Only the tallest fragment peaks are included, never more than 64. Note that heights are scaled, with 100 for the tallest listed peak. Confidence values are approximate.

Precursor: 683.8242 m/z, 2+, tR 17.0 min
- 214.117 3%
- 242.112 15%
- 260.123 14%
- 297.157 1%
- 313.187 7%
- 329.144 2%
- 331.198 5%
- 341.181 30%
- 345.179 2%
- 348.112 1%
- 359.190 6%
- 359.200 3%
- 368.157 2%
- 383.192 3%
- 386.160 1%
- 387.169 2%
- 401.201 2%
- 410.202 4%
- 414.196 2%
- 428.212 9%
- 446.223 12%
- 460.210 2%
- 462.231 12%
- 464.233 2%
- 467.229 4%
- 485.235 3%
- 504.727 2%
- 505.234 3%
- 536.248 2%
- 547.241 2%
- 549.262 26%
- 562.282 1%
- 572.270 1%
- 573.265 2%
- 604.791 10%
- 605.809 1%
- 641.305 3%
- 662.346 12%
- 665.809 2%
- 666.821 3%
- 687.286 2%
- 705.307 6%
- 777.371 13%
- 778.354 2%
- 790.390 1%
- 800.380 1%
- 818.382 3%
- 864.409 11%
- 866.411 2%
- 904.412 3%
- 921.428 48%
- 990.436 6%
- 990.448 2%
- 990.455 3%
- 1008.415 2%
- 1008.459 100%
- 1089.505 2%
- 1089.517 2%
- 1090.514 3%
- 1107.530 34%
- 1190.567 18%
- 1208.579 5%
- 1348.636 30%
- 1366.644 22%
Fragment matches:
b_3-H2O: 242.112
b_3: 260.123
a_4: 331.198
b_4-H2O: 341.181
int(TVSG): 345.179
b_4: 359.190
b_5-H2O: 428.212
b_5: 446.223
y_4: 462.231
b_6-H2O: 485.235
y_10²⁺: 504.727
y_10²⁺ 13C: 505.234
y_5: 549.262
b_7-H2O: 572.270
y_12²⁺: 604.791
y_6: 662.346
b_8-H2O: 687.286
b_8: 705.307
y_7: 777.371
a_9: 790.390
b_9-H2O: 800.380
b_9: 818.382
y_8: 864.409
y_9-NH3: 904.412
y_9: 921.428
y_10-H2O: 990.448
y_10: 1008.459
y_11-H2O: 1089.517
y_11-NH3: 1090.514
y_11: 1107.530
y_12-H2O: 1190.567
y_12: 1208.579
parent: 1366.644
Suggested sequence: SATVSGSDISSEAR - secure, 99%
PTMs: none; Molecular formula: C53H91N17O25; Monoisotopic mass: 1365.6372 Da; Share of listed intensity explained: 81%; Backbone bonds with an ion: 9 of 13; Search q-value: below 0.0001; Organism: Caulobacter vibrioides; Measured neutral mass: 1365.634 Da; Order not fixed by the main ion series: S1-A2, S11-R14

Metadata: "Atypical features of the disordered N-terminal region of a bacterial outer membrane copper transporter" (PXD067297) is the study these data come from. In terms of species, the sample is from Caulobacter vibrioides NA1000. Sample details: strain: NA1000; medium: PYE. Digestion of the proteins employed trypsin. The mass spectrometer used for acquisition was timsTOF Pro.